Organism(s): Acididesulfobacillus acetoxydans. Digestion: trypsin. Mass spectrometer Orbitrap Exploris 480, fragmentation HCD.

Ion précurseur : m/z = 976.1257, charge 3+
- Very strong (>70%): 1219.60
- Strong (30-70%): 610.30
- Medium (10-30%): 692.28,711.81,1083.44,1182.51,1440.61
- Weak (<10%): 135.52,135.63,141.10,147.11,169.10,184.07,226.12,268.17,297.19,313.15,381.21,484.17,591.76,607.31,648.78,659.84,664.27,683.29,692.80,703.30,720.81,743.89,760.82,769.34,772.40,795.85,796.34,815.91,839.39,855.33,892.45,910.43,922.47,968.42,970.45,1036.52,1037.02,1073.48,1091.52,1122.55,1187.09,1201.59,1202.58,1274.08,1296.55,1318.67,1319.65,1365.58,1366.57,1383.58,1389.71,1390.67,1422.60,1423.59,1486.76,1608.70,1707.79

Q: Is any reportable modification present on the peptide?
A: Yes, the following: cyclisation to pyroglutamate on the N-terminus.

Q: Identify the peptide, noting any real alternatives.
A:
1) (pyro)-QEEGGAHYLDVNSGPAVPTEERPEAYK: 0.99

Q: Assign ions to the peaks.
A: 141.10 (internal PA-CO), 147.11 (y1+), 169.10 (internal PA), 226.12 (internal GPA), 268.17 (internal PAV), 313.15 (internal SGPA), 381.21 (y3+), 484.17 (b5+), 591.76 (b11++), 607.31 (y5+), 610.30 (y10++), 648.78 (b12++), 659.84 (y11++), 664.27 (a7+), 683.29 (b13-H2O++), 692.28 (b7+), 711.81 (b14-H2O++), 720.81 (b14++), 743.89 (y13++), 760.82 (b15-NH3++), 769.34 (b15++), 772.40 (y14++), 795.85 (b16-H2O++), 796.34 (b16-NH3++), 815.91 (y15++), 855.33 (b8+), 892.45 (y7+), 922.47 (y17++), 968.42 (b9+), 970.45 (precursor-NH3+++), 1036.52 (y19++), 1037.02 (y19++ isotope), 1073.48 (b21-H2O++), 1083.44 (b10+), 1122.55 (y9+), 1182.51 (b11+), 1201.59 (y10-H2O+), 1202.58 (y10-NH3+), 1219.60 (y10+), 1296.55 (b12+), 1318.67 (y11+), 1365.58 (b13-H2O+), 1366.57 (b13-NH3+), 1383.58 (b13+), 1389.71 (y12+), 1422.60 (b14-H2O+), 1423.59 (b14-NH3+), 1440.61 (b14+), 1486.76 (y13+), 1608.70 (b16+), 1707.79 (b17+)

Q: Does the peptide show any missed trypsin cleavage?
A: None were missed.

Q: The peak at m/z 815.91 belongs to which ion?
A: The peak at m/z 815.91 is y15++: the last 15 residues (SGPAVPTEERPEAYK), charge 2+.